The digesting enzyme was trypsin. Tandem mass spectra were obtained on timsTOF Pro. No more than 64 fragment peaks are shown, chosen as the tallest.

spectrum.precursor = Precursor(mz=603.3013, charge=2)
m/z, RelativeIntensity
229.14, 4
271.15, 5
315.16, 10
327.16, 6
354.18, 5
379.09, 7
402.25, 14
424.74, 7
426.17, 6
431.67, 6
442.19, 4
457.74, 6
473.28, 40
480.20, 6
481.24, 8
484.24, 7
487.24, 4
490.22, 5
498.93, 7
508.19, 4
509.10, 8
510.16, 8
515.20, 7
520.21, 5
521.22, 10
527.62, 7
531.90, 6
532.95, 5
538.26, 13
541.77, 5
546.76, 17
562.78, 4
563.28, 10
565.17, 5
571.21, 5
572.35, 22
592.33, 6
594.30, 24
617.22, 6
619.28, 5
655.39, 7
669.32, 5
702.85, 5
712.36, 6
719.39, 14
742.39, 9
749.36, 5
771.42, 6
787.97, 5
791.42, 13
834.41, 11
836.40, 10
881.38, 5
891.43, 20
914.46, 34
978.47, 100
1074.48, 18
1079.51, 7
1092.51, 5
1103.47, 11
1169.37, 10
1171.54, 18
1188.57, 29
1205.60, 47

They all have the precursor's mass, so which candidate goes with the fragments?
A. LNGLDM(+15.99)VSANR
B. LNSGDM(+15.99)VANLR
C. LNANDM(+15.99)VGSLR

B
The matched b and y ions number 3 for A, 10 for B and 3 for C.

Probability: 0.99
Annotated peaks: b3 315.16 | b4-H2O 354.18 | y3 402.25 | y4 473.28 | y10^2 546.76 | y5 572.35 | precursor-H2O^2 594.30 | b6-NH3 617.22 | y6-CH4SO 655.39 | b7-CH4SO 669.32 | y6 719.39 | y7 834.41 | y8 891.43 | y9 978.47 | y10 1092.51 | precursor 1205.60